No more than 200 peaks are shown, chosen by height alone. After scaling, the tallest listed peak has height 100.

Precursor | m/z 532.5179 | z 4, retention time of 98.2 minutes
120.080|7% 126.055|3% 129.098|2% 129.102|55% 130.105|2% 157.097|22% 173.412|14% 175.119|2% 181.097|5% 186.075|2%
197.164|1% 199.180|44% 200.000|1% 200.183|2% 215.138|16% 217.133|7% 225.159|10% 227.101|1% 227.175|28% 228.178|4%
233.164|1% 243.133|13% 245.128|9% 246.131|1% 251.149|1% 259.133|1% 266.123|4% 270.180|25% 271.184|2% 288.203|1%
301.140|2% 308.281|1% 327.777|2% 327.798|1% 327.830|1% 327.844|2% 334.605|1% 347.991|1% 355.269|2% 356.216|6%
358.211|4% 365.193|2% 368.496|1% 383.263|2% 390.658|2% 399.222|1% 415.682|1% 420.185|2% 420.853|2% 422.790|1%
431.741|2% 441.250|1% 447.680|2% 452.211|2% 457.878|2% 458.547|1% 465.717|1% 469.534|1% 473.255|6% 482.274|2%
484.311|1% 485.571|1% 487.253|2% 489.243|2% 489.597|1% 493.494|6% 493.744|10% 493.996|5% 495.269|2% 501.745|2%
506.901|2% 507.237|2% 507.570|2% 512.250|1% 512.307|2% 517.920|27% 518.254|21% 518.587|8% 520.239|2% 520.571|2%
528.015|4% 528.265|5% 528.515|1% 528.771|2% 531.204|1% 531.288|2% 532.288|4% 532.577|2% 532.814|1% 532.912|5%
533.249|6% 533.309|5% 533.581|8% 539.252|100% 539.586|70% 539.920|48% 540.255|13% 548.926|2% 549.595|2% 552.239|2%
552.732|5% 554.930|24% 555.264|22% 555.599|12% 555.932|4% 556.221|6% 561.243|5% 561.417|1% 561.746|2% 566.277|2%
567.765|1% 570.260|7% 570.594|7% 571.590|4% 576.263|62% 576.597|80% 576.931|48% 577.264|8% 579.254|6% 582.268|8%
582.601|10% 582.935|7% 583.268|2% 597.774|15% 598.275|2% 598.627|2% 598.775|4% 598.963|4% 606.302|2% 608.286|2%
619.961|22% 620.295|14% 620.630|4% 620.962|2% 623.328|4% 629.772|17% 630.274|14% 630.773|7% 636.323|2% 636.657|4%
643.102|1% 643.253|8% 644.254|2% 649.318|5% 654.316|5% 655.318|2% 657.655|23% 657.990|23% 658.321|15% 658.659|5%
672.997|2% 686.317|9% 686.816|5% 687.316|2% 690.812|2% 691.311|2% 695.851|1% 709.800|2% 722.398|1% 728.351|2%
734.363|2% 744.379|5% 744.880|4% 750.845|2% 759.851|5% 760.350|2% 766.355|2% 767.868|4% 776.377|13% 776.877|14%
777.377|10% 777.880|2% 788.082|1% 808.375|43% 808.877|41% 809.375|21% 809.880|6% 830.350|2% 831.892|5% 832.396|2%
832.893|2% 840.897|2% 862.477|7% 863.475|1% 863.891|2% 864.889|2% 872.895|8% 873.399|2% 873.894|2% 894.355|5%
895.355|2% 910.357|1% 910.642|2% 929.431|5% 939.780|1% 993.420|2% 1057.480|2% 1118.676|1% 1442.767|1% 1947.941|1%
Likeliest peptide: GVLLEPFIHQVGGHSSM[Oxidation]M[Oxidation]R
Certainty: 99%
Elemental formula: C92H147N27O27S2; Monoisotopic mass: 2126.0401 Da; Precursor error: +1.1 ppm; Backbone bonds with an ion: 14 of 18; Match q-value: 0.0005; Taxon: Homo sapiens; Neutral mass: 2126.042 Da; Order taken from the database: G1-V2, S16-M18
Marked peaks:
175.119  y1
556.221  y4
643.253  y5
390.658  y6^2
894.355  y8
447.680  y8^2
993.420  y9
561.243  y10^2
629.772  y11^2
420.185  y11^3
686.317  y12^2
457.878  y12^3
759.851  y13^2
506.901  y13^3
808.375  y14^2
539.252  y14^3
872.895  y15^2
582.268  y15^3
929.431  y16^2
619.961  y16^3
657.655  y17^3
493.494  y17^4
157.097  b2
270.180  b3
383.263  b4
512.307  b5
579.254  y5-CH4SO
830.350  y8-CH4SO
415.682  y8-CH4SO^2
1057.480  y10-CH4SO
552.239  y10-H2O^2
552.732  y10-NH3^2
597.774  y11-CH4SO^2
654.316  y12-CH4SO^2
750.845  y13-H2O^2
776.377  y14-CH4SO^2
840.897  y15-CH4SO^2
863.891  y15-H2O^2
129.102  a2
355.269  a4
484.311  a5
528.015  parent-H2O^4
528.265  parent-NH3^4
199.180  int. LL-CO
215.138  int. LE-CO
217.133  int. PF-CO
227.101  int. EP
227.175  int. LL
243.133  int. LE
245.128  int. PF
251.149  int. IH
266.123  int. HQ
356.216  int. LLE
358.211  int. PFI
365.193  int. HQV
487.253  int. LEPF
495.269  int. PFIH
623.328  int. PFIHQ
722.398  int. PFIHQV
120.080  Imm-F
130.105  a2 13C
200.183  int. LL-CO 13C
228.178  int. LL 13C
246.131  int. PF 13C
271.184  b3 13C
493.744  y17^4 13C
493.996  y17^4 13C2
507.237  y13^3 13C
507.570  y13^3 13C2
528.515  parent-NH3^4 13C
539.586  y14^3 13C
539.920  y14^3 13C2
540.255  y14^3 13C3
561.746  y10^2 13C
582.601  y15^3 13C
582.935  y15^3 13C2
583.268  y15^3 13C3
598.275  y11-CH4SO^2 13C
620.295  y16^3 13C
620.630  y16^3 13C2
620.962  y16^3 13C3
630.274  y11^2 13C
630.773  y11^2 13C2
644.254  y5 13C
657.990  y17^3 13C
658.321  y17^3 13C2
658.659  y17^3 13C3
686.816  y12^2 13C
687.316  y12^2 13C2
760.350  y13^2 13C
776.877  y14-CH4SO^2 13C
777.377  y14-CH4SO^2 13C2
777.880  y14-CH4SO^2 13C3
808.877  y14^2 13C
809.375  y14^2 13C2
809.880  y14^2 13C3
873.399  y15^2 13C
873.894  y15^2 13C2
895.355  y8 13C

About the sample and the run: Biological source: Homo sapiens. Sample details: material: cells; extract: tryptic digest, VVA lectin enrichment (Tn glycopeptides). The proteins underwent trypsin digestion. The mass spectrometer used was Orbitrap Fusion, with HCD as the fragmentation method.